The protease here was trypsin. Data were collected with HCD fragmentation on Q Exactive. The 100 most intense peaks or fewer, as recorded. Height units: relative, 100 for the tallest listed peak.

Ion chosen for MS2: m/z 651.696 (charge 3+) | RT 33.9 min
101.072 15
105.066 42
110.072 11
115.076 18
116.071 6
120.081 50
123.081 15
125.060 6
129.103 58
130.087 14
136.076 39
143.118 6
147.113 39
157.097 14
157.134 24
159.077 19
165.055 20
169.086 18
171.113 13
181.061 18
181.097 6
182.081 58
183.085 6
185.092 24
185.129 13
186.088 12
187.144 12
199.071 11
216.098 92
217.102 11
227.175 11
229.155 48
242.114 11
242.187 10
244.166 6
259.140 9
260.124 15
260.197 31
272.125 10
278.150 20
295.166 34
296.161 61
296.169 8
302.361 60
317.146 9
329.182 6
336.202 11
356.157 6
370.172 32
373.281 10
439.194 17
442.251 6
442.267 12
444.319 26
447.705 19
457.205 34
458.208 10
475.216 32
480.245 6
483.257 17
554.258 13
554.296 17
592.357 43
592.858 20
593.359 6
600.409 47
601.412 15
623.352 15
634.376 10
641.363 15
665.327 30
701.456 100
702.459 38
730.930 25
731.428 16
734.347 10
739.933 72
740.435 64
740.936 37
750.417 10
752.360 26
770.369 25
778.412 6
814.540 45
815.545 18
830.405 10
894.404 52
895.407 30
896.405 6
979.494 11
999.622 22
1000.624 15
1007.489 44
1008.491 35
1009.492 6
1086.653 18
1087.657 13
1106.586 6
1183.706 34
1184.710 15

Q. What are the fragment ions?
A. y7 at 701.456; b2 at 216.098; y15^2 at 739.933; y15^2+i at 740.435; internal TPP at 296.161; y1-H2O at 129.103; y6 at 600.409; y8 at 814.540; y12^2 at 592.357; y1 at 147.113; y7+i at 702.459; y15^2+2i at 740.936; b5-H2O at 457.205; y12 at 1183.706; b5 at 475.216; internal PSGQ at 370.172; y2 at 260.197; y4 at 444.319; b8-H2O at 752.360; y15-H2O^2 at 730.930; b8 at 770.369; y10 at 999.622; internal TPP-H2O at 278.150; y12^2+i at 592.858; y11 at 1086.653; y8+i at 815.545; internal PSGQI at 483.257; y15-H2O^2+i at 731.428; Imm-Q at 101.072; y10+i at 1000.624; y6+i at 601.412; y12+i at 1184.710; internal TGT at 260.124; y1-NH3 at 130.087; b6-H2O at 554.258; y11+i at 1087.657; y3^2 at 187.144; internal PSG at 242.114; b2+i at 217.102; b2-NH3 at 199.071; y2-H2O at 242.187; y3 at 373.281; b5-H2O+i at 458.208; b3 at 317.146; internal TGVA at 329.182; y12^2+2i at 593.359; internal PPTPS at 480.245; b4-H2O at 356.157

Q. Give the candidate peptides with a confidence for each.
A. SQTGTPPTPSGQITGVALLK (very strong, 99%)

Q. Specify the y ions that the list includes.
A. y1, y2, y3, y4, y6, y7, y8, y10, y11, y12 and y15.

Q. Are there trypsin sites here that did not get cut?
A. Missed cleavages: none.

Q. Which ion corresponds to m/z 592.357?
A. m/z 592.357 is identified as y12^2, representing the last 12 residues (PSGQITGVALLK), charge 2+.

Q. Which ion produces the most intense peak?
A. That's y7 at m/z 701.456, in other words the last 7 residues (TGVALLK), charge 1+.